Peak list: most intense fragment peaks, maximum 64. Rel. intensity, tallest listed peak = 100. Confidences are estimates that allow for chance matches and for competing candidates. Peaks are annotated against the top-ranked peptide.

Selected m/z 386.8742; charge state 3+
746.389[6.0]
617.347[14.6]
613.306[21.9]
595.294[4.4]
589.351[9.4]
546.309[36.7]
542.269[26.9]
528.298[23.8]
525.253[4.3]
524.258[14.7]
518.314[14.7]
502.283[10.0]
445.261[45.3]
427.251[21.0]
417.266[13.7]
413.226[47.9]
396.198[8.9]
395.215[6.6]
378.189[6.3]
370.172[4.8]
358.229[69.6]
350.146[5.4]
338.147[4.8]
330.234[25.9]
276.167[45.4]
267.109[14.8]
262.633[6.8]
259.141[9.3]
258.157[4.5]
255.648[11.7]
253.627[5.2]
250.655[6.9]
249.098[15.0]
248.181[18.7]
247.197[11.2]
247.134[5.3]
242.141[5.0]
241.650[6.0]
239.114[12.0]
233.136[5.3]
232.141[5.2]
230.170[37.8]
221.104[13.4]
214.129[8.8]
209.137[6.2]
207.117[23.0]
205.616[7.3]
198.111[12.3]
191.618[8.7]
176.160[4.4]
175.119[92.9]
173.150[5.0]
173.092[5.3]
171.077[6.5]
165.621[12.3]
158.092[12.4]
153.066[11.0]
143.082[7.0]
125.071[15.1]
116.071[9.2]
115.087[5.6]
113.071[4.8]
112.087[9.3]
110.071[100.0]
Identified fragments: y1+ +R 175.119; y2+ +T 276.167; y3+ +H 413.226; y3++ 207.117; y4+ +E 542.269; y5+ +A 613.306; b1+ +[TMT6plex]-Q 358.229; b2+ +S 445.261; b3+ +T 546.309; b4+ +A 617.347; b5+ +E 746.389; y1-NH3+ 158.092; y2-H2O+ 258.157; y2-NH3+ 259.141; y3-H2O+ 395.215; y3-NH3+ 396.198; y3-H2O++ 198.111; y4-H2O+ 524.258; y4-H2O++ 262.633; y5-H2O+ 595.294; b2-H2O+ 427.251; b3-H2O+ 528.298; a1+ 330.234; a2+ 417.266; a3+ 518.314; a4+ 589.351; internal-TA 173.092; internal-HT-H2O 221.104; internal-HT 239.114; internal-EH-H2O 249.098; internal-EH 267.109; internal-AEH 338.147; immonium H 110.071; immonium R-NH3 112.087; intact tag 230.170
Interpretation: [TMT6plex]-QSTAEHTR
Match confidence: secure
Modified residues: a TMT 6/10/11-plex tag on the N-terminus
Monoisotopic mass: 1157.5992 Da
Precursor error: +1.4 ppm
Bond coverage: 7 of 7
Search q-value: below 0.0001
Organism: Homo sapiens

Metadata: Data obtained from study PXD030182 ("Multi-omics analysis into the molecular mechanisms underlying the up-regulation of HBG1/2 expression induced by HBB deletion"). Taxonomy: Homo sapiens. The study asks how homozygous knockout of HBB in the human erythroid progenitor cell line HUDEP2 leads to up-regulation of HBG1/2 (fetal globin). Wild-type and HBB-knockout cells (three biological replicates each) were compared by ATAC-seq, RNA-seq, TMT-labelled proteomics and TiO2-enriched phosphoproteomics. Recorded for this sample: strain: HUDEP2; material: cells; mixed conditions: wild type and HBB knockout. Peptides were produced with trypsin as the protease. MS2 spectra: HCD, acquired on LTQ Orbitrap.